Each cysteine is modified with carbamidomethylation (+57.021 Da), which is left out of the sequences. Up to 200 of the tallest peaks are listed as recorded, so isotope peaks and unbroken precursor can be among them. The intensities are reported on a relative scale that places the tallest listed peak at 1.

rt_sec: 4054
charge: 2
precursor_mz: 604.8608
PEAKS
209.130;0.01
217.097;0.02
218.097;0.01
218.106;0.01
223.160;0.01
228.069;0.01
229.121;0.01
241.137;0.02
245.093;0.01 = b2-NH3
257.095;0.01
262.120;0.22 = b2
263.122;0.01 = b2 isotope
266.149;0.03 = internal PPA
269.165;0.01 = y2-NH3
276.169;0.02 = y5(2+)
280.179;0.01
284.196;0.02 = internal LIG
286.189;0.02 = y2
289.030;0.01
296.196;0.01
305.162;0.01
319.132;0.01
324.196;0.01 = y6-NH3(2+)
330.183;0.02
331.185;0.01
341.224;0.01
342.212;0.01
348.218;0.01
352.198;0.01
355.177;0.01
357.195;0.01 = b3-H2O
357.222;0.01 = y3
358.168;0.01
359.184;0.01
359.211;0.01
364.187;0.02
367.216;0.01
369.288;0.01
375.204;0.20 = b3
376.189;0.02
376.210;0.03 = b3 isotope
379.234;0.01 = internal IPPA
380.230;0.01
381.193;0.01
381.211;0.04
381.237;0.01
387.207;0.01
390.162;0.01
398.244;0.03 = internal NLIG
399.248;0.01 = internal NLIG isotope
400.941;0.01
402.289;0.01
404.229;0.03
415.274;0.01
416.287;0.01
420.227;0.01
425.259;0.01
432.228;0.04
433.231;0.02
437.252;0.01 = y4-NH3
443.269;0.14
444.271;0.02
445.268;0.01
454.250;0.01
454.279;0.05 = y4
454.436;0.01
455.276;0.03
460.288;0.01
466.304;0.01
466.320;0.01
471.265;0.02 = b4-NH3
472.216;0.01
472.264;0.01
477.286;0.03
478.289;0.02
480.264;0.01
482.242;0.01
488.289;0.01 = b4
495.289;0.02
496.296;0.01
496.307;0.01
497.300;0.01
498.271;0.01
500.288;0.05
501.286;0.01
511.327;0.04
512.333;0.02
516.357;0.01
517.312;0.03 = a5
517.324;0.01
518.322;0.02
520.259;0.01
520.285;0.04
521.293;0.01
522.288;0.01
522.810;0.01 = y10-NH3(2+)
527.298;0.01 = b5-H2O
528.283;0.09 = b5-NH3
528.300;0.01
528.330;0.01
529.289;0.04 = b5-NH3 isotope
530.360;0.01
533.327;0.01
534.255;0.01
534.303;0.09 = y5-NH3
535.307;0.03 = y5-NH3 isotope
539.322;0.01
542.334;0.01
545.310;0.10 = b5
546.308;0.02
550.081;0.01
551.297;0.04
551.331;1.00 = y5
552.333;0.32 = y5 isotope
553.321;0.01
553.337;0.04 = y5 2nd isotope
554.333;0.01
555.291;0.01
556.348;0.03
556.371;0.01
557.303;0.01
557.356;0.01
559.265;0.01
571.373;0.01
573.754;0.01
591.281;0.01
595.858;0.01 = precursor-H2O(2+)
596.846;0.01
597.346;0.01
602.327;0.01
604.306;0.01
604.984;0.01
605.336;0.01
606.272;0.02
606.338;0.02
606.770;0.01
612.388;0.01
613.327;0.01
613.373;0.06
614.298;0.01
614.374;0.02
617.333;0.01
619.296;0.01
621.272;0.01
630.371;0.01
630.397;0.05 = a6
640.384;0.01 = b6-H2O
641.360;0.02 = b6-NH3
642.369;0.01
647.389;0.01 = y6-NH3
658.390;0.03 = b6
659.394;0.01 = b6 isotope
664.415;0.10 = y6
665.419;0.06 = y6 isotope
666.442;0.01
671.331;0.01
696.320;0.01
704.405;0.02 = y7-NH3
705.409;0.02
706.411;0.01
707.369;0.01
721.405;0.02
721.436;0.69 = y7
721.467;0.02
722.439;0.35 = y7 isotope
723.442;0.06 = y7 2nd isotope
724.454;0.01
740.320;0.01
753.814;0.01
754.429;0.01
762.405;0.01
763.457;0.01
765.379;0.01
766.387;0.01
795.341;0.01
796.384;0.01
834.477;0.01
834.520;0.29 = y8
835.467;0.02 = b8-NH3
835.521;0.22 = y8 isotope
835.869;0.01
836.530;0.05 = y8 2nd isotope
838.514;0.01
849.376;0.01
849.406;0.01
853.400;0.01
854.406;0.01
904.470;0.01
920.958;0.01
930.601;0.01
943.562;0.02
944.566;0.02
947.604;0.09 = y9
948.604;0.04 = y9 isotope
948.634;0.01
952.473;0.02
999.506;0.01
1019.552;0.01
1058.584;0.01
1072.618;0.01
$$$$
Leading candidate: FNLIGIPPAPR[Methyl] (prob. 90%)
Theoretical neutral mass: 1207.7077 Da
Precursor mass error: -0.6 ppm
Explained intensity: 70%
Bonds covered: 8 of 10
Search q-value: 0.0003
Observed mass: 1207.707 Da

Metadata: The material is from Adineta vaga. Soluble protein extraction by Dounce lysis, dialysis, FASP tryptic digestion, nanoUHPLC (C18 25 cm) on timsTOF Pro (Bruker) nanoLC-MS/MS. Sample details: material: whole animal soluble protein extract. Proteolysis: trypsin. Source instrument: timsTOF Pro.